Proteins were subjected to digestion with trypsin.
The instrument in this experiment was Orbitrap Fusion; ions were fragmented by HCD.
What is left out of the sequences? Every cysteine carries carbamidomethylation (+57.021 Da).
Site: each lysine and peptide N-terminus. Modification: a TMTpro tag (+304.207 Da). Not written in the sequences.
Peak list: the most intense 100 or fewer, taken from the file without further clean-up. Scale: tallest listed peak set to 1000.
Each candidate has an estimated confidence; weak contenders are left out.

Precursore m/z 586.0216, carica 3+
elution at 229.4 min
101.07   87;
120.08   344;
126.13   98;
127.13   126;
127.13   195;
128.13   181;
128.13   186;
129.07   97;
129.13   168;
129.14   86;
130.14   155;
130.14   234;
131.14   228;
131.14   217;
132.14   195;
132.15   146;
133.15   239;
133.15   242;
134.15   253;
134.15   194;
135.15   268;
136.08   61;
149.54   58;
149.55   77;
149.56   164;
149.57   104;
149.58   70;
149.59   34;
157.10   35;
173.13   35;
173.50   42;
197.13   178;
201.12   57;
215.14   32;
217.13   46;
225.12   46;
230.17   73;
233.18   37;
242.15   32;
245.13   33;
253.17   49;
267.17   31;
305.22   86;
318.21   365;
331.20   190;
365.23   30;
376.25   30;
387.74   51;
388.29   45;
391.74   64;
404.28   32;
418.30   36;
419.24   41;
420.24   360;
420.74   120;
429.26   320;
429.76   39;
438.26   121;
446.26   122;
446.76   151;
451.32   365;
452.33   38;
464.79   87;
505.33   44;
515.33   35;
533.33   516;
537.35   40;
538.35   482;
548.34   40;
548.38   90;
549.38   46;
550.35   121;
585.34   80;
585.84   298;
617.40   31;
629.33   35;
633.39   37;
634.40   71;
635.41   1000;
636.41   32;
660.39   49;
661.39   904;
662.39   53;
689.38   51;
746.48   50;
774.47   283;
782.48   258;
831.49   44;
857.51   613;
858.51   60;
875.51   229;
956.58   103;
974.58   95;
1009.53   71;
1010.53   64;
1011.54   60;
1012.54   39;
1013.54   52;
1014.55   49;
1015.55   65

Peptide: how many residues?
10 residues long.

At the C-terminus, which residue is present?
K, lysine.

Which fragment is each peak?
451.32 = y1 +K, 538.35 = y2 +S, 635.41 = y3 +P, 318.21 = y3++, 782.48 = y4 +F, 391.74 = y4++, 420.24 = b1 +D, 533.33 = b2 +I, 661.39 = b3 +Q, 774.47 = b4 +L, 875.51 = b5 +T, 974.58 = b6 +V, 617.40 = y3-H2O, 857.51 = b5-H2O, 956.58 = b6-H2O, 505.33 = a2, 633.39 = a3, 746.48 = a4, 173.13 = int. TV-CO, 197.13 = int. LT-H2O, 201.12 = int. TV, 215.14 = int. LT, 217.13 = int. FP-CO, 242.15 = int. IQ, 245.13 = int. FP, 101.07 = immonium Q, 120.08 = immonium F, 305.22 = cleaved tag, 126.13 = reporter, 127.13 = reporter, 127.13 = reporter, 128.13 = reporter, 128.13 = reporter, 129.13 = reporter, 129.14 = reporter, 130.14 = reporter, 130.14 = reporter, 131.14 = reporter, 131.14 = reporter, 132.14 = reporter, 132.15 = reporter, 133.15 = reporter, 133.15 = reporter, 134.15 = reporter, 134.15 = reporter, 135.15 = reporter, 452.33 = y1 isotope, 636.41 = y3 isotope, 662.39 = b3 isotope, 858.51 = b5-H2O isotope

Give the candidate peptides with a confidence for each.
1. DIQLTVFPSK [0.99]

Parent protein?
Vascular cell adhesion protein 1 (Vcam1, P29533), residues 602 to 611.